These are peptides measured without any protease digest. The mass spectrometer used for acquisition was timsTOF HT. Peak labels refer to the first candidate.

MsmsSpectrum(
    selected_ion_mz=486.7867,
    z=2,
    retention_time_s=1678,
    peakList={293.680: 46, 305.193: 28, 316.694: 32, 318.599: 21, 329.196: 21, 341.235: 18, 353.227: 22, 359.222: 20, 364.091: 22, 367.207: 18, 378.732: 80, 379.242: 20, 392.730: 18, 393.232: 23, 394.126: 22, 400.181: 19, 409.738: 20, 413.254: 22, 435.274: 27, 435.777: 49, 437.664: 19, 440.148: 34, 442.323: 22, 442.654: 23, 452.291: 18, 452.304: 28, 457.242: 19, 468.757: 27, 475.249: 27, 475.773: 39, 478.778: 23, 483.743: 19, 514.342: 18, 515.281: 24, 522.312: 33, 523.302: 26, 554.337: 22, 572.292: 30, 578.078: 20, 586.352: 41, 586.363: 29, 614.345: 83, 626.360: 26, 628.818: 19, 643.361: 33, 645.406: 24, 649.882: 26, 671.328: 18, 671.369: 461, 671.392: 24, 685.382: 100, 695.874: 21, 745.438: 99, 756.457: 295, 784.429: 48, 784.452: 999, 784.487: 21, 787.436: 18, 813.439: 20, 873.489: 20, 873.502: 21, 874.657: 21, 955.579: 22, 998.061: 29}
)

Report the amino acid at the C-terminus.
Glycine (G).

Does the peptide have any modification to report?
No modifications to list.

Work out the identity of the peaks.
y7 at 745.44, y8 +Q at 873.50, b4 at 515.28, b5 +V at 614.35, b6 +G at 671.37, b7 +L at 784.45, b7 2+ at 392.73, b3-NH3 at 367.21, a5 at 586.35, a7 at 756.46

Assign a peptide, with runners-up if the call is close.
VQRMVGLLG
Estimated probability: 99%
Other possibilities: none in contention

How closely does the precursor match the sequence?
The m/z should be 486.7866 in theory, so the error is +0.2 ppm.